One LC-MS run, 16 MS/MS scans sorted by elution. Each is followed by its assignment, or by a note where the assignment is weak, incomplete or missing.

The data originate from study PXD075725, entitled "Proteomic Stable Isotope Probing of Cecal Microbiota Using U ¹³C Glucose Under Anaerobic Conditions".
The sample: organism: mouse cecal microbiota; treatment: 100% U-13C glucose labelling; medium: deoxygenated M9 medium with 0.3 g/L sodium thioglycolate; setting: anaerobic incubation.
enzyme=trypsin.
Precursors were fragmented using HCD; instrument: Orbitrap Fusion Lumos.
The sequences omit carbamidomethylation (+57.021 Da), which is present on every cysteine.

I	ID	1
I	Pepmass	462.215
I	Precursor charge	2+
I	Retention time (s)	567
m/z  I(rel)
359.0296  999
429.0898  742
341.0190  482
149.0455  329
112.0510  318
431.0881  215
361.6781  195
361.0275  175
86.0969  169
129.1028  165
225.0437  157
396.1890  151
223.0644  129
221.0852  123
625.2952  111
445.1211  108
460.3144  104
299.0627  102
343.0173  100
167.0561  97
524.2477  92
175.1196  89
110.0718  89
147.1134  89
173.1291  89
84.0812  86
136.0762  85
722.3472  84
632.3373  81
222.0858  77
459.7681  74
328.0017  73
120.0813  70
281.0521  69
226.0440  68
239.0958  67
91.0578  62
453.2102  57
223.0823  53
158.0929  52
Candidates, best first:
- GGSPTAYDR (90%)
Chemical formula: C38H58N12O15
Interpreted peaks:
- imm. Y, 136.08
- y1-NH3, 158.09
- y1, 175.12
- y6(2+), 361.68
- y7-H2O(2+), 396.19
- y3, 453.21
- y4, 524.25
- y5, 625.30
- y6, 722.35

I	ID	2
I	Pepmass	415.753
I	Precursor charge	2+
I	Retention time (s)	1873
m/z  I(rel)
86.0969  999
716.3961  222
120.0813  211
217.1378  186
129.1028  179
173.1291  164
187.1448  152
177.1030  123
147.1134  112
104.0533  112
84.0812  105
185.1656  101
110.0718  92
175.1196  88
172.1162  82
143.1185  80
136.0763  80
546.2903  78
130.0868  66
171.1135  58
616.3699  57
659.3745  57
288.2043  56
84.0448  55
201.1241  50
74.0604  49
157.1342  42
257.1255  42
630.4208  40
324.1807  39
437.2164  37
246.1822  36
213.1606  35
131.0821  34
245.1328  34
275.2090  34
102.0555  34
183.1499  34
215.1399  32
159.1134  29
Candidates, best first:
- TLDALGLK (40%)
- LGLYHVK isolated at M+1 (15%)
Another sequence also explains some of the peaks.
Interpreted peaks, taking the likeliest candidate:
- a1, 74.06
- imm. K-NH3, 84.08
- imm. L/I, 86.10
- y1-H2O, 129.10
- y1-NH3, 130.09
- y1, 147.11
- a2, 187.14
- b2, 215.14
- y6, 616.37

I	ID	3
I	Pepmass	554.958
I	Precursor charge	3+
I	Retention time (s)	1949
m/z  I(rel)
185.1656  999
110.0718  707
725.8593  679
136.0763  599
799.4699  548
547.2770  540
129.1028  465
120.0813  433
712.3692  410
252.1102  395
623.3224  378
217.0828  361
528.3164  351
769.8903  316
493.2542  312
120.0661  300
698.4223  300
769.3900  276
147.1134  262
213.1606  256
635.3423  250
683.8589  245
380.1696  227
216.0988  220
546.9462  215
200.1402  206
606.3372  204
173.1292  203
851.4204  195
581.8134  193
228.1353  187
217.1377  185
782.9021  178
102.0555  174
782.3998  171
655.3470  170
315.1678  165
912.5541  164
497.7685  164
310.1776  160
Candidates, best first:
- VINLDKESEPDIYK (90%)
Chemical formula: C74H119N17O26
Interpreted peaks:
- imm. E, 102.06
- y1-H2O, 129.10
- imm. Y, 136.08
- y1, 147.11
- a2, 185.17
- b2, 213.16
- y2, 310.18
- y5, 635.34
- y12(2+), 725.86
- y13(2+), 782.40
- y13(2+) 13C, 782.90
- y7, 851.42

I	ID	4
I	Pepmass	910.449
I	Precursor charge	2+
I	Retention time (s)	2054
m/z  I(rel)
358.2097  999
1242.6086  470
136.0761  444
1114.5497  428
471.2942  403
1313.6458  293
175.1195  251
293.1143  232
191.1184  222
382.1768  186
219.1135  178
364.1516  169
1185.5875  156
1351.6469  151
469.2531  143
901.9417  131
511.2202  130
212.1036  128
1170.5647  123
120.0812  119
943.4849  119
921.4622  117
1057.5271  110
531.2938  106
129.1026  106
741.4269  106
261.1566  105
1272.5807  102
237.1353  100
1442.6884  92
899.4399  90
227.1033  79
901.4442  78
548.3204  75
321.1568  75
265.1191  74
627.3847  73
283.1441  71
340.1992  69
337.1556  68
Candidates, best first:
- SGAPRPGFEGGQMPLYR (90%)
Chemical formula: C80H122N24O23S
Interpreted peaks:
- imm. F, 120.08
- imm. Y, 136.08
- y1, 175.12
- y2-NH3, 321.16
- b5, 469.25
- y4-NH3, 531.29
- y4, 548.32
- b9, 899.44
- parent-H2O(2+), 901.44
- parent-NH3(2+), 901.94
- y8, 921.46
- b13, 1272.58
- y12, 1351.65

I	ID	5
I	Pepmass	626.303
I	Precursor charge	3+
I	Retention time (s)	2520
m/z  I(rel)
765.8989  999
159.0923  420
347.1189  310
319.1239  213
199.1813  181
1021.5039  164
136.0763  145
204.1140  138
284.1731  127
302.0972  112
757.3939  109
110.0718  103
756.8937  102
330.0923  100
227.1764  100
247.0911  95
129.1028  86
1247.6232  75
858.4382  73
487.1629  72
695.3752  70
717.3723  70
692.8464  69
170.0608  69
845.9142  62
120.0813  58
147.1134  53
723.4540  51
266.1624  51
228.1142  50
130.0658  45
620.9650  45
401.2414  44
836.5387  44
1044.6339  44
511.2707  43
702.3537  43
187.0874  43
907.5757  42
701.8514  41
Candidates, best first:
- WCPGCGDHAILNVLHK (99%)
Chemical formula: C82H125N25O22S2
Interpreted peaks:
- imm. H, 110.07
- y1-H2O, 129.10
- y1, 147.11
- imm. W, 159.09
- int. IL-CO, 199.18
- int. IL, 227.18
- y2-H2O, 266.16
- y2, 284.17
- a2, 319.12
- b2, 347.12
- int. PGCGD, 487.16
- y13(2+), 717.37
- y6, 723.45
- y14-H2O(2+), 756.89
- y14-H2O(2+) 13C, 757.39
- y14(2+), 765.90
- y7, 836.54
- y15(2+), 845.91
- y8, 907.58
- y9, 1044.63

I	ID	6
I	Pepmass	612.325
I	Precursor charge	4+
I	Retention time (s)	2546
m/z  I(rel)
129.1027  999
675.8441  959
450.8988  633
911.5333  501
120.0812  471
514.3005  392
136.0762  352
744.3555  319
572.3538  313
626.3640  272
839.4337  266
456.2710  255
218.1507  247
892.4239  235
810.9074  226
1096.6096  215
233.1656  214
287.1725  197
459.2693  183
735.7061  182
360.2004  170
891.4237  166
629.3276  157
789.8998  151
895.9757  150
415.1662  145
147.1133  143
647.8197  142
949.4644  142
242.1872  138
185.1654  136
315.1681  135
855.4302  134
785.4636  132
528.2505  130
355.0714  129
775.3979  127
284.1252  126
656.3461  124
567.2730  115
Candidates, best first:
- KLPDAMIVIDPREEHNAVAEAK (90%)
Chemical formula: C106H176N30O34S
Interpreted peaks:
- y1-H2O, 129.10
- y1, 147.11
- y2, 218.15
- b2, 242.19
- int. PDA, 284.13
- int. PDAM, 415.17
- y12(3+), 450.90
- int. PDAMI, 528.25
- b6, 656.35
- y12(2+), 675.84
- y20(3+), 735.71
- y14(2+), 789.90
- y8, 839.43
- y16(2+), 895.98
- b10, 1096.61

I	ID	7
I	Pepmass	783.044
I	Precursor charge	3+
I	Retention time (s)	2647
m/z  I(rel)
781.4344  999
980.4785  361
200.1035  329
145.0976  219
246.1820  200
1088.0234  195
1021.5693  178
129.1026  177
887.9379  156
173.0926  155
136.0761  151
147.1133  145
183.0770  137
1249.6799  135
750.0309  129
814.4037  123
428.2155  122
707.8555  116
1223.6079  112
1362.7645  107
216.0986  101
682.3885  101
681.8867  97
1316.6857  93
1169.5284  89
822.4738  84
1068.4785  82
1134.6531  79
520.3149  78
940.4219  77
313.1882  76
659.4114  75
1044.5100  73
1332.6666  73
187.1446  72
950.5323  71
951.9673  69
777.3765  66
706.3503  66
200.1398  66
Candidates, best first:
- TASQGQFSIEDRDQYTPYIK (90%)
Chemical formula: C103H155N27O36
Interpreted peaks:
- y1-H2O, 129.10
- imm. Y, 136.08
- a2, 145.10
- y1, 147.11
- b2, 173.09
- y4, 520.31
- parent-NH3(3+), 777.38
- y13(2+), 814.40
- y14(2+), 887.94
- y15(2+), 951.97
- y16(2+), 980.48
- y17(2+), 1044.51
- y18(2+), 1088.02

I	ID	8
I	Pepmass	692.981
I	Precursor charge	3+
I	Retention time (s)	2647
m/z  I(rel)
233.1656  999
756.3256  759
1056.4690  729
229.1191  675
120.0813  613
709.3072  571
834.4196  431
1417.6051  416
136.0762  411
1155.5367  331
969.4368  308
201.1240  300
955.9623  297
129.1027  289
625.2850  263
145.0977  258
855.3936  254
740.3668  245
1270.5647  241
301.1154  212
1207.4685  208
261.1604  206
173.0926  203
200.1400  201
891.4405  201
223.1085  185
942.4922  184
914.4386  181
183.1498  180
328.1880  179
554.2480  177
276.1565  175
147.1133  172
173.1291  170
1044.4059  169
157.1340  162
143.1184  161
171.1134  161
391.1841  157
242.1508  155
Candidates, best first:
- FIENGVPIYYYNCHCK (90%)
Chemical formula: C95H133N23O26S2
Interpreted peaks:
- imm. F, 120.08
- y1-H2O, 129.10
- imm. Y, 136.08
- y1, 147.11
- a2, 233.17
- b2, 261.16
- int. ENG, 301.12
- y10(2+), 709.31
- b7-NH3, 740.37
- y7, 1044.41
- y8, 1207.47
- y10, 1417.61
Further peaks fit a co-eluting peptide: IDVSNVMAYDEK/2 at m/z 692.33, with b2 229.12, y2 276.16, b3 328.19, y3 391.18, y4 554.25, y5 625.29, y6 756.33, y7 855.39, y8 969.44, y9 1056.47, y10 1155.54, y11 1270.56

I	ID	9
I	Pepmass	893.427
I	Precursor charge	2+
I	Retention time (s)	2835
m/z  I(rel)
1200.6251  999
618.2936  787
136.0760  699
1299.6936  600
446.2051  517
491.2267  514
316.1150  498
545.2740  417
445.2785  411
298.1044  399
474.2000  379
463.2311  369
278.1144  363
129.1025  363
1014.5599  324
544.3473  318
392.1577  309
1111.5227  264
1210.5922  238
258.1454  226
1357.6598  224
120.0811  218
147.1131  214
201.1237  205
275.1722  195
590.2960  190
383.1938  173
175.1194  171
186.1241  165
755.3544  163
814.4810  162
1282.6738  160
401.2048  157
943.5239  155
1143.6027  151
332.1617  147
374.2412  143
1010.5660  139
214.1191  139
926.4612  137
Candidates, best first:
- EADIFVENLHPGAMDK (90%)
Chemical formula: C78H120N20O26S
Interpreted peaks:
- imm. F, 120.08
- y1-H2O, 129.10
- y1, 147.11
- b3-H2O, 298.10
- b3, 316.12
- y4-H2O, 446.21
- y6, 618.29
- y7, 755.35
- y10, 1111.52
- y11, 1210.59
- y12, 1357.66

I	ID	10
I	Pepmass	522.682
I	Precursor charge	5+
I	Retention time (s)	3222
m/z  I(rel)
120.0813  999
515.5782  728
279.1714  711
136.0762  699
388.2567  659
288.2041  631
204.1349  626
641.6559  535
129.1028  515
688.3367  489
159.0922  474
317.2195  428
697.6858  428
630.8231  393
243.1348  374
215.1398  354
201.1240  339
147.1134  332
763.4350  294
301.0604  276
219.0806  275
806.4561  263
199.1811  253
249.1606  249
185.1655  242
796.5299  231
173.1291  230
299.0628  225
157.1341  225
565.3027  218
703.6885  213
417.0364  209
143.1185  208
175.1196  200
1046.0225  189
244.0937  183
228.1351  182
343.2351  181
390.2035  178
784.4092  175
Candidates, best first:
- LNEEEKKAEVFLHPEEVSLAIGK (90%)
Chemical formula: C117H189N29O38
Interpreted peaks:
- imm. F, 120.08
- y1-H2O, 129.10
- y1, 147.11
- y2, 204.13
- b2, 228.14
- y3, 317.22
- y4, 388.26
- b16(3+), 641.66
- b18(3+), 703.69
- b13(2+), 784.41
- b18-H2O(2+), 1046.02

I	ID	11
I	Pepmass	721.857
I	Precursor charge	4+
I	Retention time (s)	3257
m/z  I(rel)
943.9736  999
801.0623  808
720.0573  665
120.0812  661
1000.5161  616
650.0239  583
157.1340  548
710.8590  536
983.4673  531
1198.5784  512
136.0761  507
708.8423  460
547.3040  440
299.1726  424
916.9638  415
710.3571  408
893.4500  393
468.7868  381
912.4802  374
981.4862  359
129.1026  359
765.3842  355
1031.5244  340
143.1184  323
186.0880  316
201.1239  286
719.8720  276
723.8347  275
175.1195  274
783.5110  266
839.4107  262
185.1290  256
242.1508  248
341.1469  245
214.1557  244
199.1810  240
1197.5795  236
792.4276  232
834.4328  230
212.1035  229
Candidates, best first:
- ALNANPNEVEGFVIGGHGDTTMIPM[+15.9949]KR (85%)
Chemical formula: C123H198N36O40S2
Interpreted peaks:
- imm. F, 120.08
- a2, 157.13
- y1, 175.12
- b2, 185.13
- b3, 299.17
- int. PNE, 341.15
- y4, 547.30
- y13(2+), 708.84
- y14(2+), 765.38
- y22(3+), 801.06
- y17(2+), 916.96
- y18(2+), 981.49

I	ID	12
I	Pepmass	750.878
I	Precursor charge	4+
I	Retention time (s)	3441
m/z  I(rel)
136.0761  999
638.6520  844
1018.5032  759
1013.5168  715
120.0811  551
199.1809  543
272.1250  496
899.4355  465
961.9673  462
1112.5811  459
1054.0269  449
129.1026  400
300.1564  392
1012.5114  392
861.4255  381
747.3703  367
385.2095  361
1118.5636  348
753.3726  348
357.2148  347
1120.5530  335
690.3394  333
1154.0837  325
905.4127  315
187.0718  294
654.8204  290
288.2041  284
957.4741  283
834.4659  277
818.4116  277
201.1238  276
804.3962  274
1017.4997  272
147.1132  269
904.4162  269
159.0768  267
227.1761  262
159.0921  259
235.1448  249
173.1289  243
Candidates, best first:
- YSTTAGITVALSDIEVAPNKEQHVDEGR (90%)
Chemical formula: C128H206N36O47
Interpreted peaks:
- imm. Y, 136.08
- int. EVA, 300.16
- y11(2+), 654.82
- y12(2+), 690.34
- y14(2+), 804.40
- y17(2+), 961.97
- y18(2+), 1018.50
- y19(2+), 1054.03
- y21(2+), 1154.08

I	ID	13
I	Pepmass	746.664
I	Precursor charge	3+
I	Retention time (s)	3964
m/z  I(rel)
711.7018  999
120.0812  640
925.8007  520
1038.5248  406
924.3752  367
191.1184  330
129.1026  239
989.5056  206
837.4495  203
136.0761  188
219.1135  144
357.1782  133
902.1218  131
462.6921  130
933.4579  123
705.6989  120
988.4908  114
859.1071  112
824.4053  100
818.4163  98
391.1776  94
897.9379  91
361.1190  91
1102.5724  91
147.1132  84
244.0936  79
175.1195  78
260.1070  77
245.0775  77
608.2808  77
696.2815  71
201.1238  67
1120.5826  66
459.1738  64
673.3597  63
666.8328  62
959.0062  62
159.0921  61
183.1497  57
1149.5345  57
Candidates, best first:
- GEHVNAPIFDSFPMTMECR (90%)
Chemical formula: C96H144N26O30S3
Interpreted peaks:
- imm. F, 120.08
- y1, 175.12
- y7(2+), 462.69
- b6, 608.28
- y5, 696.28
- b8, 818.42
- y7, 924.38
- b11-H2O, 1149.53

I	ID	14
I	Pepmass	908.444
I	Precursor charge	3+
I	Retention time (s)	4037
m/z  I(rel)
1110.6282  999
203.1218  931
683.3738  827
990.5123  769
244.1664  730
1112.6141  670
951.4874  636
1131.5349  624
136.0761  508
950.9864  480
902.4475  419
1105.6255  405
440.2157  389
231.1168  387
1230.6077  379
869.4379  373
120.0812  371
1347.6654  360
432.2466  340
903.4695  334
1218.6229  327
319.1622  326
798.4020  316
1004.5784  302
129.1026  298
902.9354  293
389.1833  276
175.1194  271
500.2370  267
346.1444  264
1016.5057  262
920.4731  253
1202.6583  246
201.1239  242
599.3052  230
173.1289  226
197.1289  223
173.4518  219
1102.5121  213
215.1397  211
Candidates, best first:
- ITLADGSVYPYQGQVDFADPQVDPK (90%)
Chemical formula: C123H183N29O41
Interpreted peaks:
- imm. F, 120.08
- y1-H2O, 129.10
- imm. Y, 136.08
- b2-H2O, 197.13
- b2, 215.14
- y2, 244.17
- int. PYQ, 389.18
- int. DPQV, 440.22
- y6, 683.37
- y7, 798.40
- y8, 869.44
- b9, 920.47
- y9, 1016.51
- y10, 1131.53
- y11, 1230.61
- b13-H2O, 1347.67

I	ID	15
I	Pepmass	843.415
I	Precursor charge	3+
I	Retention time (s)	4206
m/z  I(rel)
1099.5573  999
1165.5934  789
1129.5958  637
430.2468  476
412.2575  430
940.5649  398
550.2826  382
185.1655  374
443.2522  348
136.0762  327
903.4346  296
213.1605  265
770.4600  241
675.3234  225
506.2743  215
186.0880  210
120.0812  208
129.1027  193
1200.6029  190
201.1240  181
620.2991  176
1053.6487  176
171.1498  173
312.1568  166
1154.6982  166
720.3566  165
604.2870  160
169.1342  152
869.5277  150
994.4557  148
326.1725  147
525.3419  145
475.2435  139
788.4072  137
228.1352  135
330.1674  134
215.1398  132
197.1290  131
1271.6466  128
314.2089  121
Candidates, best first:
- LVTLDNEADNATATPVDLAEWGGR (90%)
Chemical formula: C108H170N30O40
Interpreted peaks:
- a2, 185.17
- b2, 213.16
- int. PVD, 312.16
- b3, 314.21
- int. TLD, 330.17
- y4, 475.24
- y10(2+), 550.28
- y5, 604.29
- y6, 675.32
- y7, 788.41
- y8, 903.43
- y10, 1099.56
- y11, 1200.60
- y12, 1271.65
Further peaks fit a co-eluting peptide: ANSADATIAVLQVPWK/2 at m/z 842.46, with b2 186.09, y3 430.25, y6 770.46, y7 869.53, y8 940.56, y9 1053.65, y10 1154.70

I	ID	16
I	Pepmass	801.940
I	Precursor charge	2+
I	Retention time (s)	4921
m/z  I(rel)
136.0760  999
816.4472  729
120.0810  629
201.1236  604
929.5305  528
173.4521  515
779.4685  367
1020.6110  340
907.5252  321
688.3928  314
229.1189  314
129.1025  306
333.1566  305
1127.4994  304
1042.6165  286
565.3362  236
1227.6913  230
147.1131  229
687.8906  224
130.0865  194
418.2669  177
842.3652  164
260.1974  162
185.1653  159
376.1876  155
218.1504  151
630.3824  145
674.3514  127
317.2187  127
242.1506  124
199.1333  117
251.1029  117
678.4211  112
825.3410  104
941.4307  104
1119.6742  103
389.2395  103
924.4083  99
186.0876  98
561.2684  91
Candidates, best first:
- DLFGQLLGEIQEIK (99%)
Chemical formula: C73H119N17O23
Interpreted peaks:
- imm. F, 120.08
- y1-H2O, 129.10
- y1-NH3, 130.09
- y1, 147.11
- int. GQ, 186.09
- a2, 201.12
- b2, 229.12
- int. QL, 242.15
- y2, 260.20
- int. FGQ, 333.16
- b3, 376.19
- y3, 389.24
- b5, 561.27
- y5, 630.38
- b6, 674.35
- y12(2+), 687.89
- y12(2+) 13C, 688.39
- y7, 816.45
- y8, 929.53
- y9, 1042.62
- y11, 1227.69